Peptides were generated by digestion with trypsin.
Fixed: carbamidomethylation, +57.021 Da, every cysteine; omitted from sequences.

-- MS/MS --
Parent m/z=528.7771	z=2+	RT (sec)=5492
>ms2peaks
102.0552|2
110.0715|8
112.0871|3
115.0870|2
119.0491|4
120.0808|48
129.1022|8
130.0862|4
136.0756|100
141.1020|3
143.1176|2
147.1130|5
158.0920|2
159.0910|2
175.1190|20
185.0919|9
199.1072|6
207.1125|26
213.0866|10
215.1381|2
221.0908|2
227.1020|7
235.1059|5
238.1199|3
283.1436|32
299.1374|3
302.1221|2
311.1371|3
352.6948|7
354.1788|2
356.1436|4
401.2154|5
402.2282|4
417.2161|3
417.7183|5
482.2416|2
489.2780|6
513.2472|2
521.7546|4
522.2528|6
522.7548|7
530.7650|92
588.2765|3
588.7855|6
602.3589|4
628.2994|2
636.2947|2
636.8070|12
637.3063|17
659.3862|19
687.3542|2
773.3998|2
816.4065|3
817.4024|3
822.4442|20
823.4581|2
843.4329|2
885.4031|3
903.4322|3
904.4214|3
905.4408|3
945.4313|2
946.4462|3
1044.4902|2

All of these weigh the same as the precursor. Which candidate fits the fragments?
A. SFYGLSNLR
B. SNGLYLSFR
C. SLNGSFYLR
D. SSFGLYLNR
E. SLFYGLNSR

The answer is A. Matched b and y ions: 6 for A, 1 for B, 1 for C, 1 for D and 2 for E.

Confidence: 99%
Matched peaks: immonium Y at 136.0756, immonium F at 120.0808, internal FY-28 at 283.1436, a2 at 207.1125, y1 at 175.1190, y7 at 822.4442, y6 at 659.3862, b6-18 at 637.3063, y4 at 489.2780, b2 at 235.1059, y5 at 602.3589, internal FY at 311.1371, immonium R-17 at 112.0871, y1-17 at 158.0920, internal YG at 221.0908